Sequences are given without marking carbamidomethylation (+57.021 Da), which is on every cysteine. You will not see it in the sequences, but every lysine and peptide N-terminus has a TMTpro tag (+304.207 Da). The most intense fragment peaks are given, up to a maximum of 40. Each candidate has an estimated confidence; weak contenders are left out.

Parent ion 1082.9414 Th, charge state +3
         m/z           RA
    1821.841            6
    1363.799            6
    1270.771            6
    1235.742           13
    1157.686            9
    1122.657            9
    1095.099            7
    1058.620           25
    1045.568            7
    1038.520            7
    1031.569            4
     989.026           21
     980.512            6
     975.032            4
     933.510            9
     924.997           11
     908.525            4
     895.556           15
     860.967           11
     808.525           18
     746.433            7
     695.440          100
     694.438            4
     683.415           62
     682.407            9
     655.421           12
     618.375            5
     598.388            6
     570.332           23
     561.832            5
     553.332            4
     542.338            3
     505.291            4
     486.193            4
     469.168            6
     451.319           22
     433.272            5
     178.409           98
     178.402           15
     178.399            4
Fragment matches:
- 451.32: y_1
- 598.39: y_2
- 695.44: y_3
- 808.53: y_4
- 895.56: y_5
- 1058.62: y_6
- 1157.69: y_7
- 1270.77: y_8
- 433.27: b_1
- 570.33: b_2
- 683.42: b_3
- 908.53: b_6
- 505.29: b_7++
- 1122.66: b_8
- 561.83: b_8++
- 1235.74: b_9
- 618.38: b_9++
- 1363.80: b_10
- 682.41: b_10++
- 746.43: b_11++
- 860.97: b_13++
- 925.00: b_14++
- 989.03: b_15++
- 1045.57: b_16++
- 1095.10: b_17++
- 933.51: y_13-H2O++
- 980.51: b_15-NH3++
- 542.34: a_2
- 655.42: a_3
- 486.19: QQND internal
- 553.33: PGATLL internal
Hits:
1. QHIPGATLLQQNDQQLVYSLPFK 99%
Chemical formula: C136[13C]14H238N34[15N]4O41
Matched intensity: 75%
Bond coverage: 19 of 22
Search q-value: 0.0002
Source protein: Cholesterol transporter ABCA5 (ABCA5, Q8WWZ7)
Residues the ladder does not order: P4-A6, N12-D13

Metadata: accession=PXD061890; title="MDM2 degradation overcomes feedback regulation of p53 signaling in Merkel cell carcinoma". Sample from Homo sapiens. Cells lysed in 8 M urea/EPPS, reduced (TCEP), alkylated (iodoacetamide), methanol-chloroform precipitated, trypsin digested, TMT labelled and fractionated; analysed on Orbitrap Fusion Lumos. The proteins underwent trypsin digestion. MS/MS on Orbitrap Fusion Lumos, fragmentation by HCD.